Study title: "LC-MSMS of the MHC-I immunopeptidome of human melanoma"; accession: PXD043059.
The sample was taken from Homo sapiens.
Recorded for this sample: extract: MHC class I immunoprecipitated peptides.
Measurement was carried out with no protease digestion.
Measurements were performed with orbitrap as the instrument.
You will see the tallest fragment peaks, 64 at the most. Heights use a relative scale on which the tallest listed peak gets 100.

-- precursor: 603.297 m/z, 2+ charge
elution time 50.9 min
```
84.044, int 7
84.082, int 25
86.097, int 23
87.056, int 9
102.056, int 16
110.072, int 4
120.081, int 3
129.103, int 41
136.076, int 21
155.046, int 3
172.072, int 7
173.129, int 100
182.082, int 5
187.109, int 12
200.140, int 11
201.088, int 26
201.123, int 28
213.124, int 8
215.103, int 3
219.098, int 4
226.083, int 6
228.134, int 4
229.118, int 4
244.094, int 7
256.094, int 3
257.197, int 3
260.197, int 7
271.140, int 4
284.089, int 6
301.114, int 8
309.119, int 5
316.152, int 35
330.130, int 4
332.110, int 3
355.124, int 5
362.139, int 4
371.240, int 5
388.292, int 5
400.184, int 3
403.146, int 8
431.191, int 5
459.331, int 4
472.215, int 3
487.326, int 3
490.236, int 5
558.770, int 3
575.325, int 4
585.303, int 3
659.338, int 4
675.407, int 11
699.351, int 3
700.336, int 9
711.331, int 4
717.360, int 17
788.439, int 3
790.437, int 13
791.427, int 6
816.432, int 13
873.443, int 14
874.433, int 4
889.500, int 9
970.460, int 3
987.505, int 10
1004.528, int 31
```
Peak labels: 84.044 [imm E-H2O]; 84.082 [imm K-NH3]; 86.097 [imm L/I]; 87.056 [imm N]; 102.056 [imm E]; 201.088 [y2-H2O+]; 213.124 [b2-NH3+]; 219.098 [y2+]; 271.140 [internal NVG]; 301.114 [internal GNE]; 362.139 [internal TME]; 400.184 [internal VGNE]; 472.215 [b4-H2O+]; 490.236 [b4+]; 558.770 [b10++]; 585.303 [b5-H2O+]; 699.351 [b6-H2O+]; 700.336 [b6-NH3+]; 717.360 [b6+]; 788.439 [a7+]; 816.432 [b7+]; 873.443 [b8+]; 970.460 [b9-NH3+]; 987.505 [b9+]
Leading candidate: KTMELNVGNEA
Confidence: 0.99
Elemental formula: C49H84N14O19S; Calculated monoisotopic mass: 1204.5758 Da; Bond coverage: 6 of 10; Source protein: Telomere-associated protein RIF1 (RIF1, Q5UIP0); Residues: 1915-1925; Taxon: Homo sapiens; Observed mass: 1204.579 Da